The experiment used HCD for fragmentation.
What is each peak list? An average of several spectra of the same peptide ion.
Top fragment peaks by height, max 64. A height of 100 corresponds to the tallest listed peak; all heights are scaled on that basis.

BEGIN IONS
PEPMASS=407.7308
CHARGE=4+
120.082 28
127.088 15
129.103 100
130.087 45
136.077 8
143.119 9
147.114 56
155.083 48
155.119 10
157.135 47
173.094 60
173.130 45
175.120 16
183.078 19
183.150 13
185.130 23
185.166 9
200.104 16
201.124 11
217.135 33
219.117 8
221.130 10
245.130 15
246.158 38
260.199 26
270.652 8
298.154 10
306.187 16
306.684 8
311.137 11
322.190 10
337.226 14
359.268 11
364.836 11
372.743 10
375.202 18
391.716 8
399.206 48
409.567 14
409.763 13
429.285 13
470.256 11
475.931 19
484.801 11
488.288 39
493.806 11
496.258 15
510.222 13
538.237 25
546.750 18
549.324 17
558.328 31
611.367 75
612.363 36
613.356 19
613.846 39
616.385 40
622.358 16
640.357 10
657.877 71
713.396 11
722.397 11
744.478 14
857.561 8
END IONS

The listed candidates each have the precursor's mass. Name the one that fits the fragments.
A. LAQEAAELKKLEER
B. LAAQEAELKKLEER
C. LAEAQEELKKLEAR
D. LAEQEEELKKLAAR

LAEAQEELKKLEAR, choice C.

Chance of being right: 99%
Annotation:
ion	m/z
y1	175.120
y2	246.158
y3	375.202
y4	488.288
y5	616.385
y6	744.478
y6++	372.743
y7	857.561
y7++	429.285
y8++	493.806
y9++	558.328
y10++	622.358
y11++	657.877
y12++	722.397
b2	185.130
y8-H2O++	484.801
y9-H2O++	549.324
y10-H2O++	613.356
y10-NH3++	613.846
y12-H2O++	713.396
a2	157.135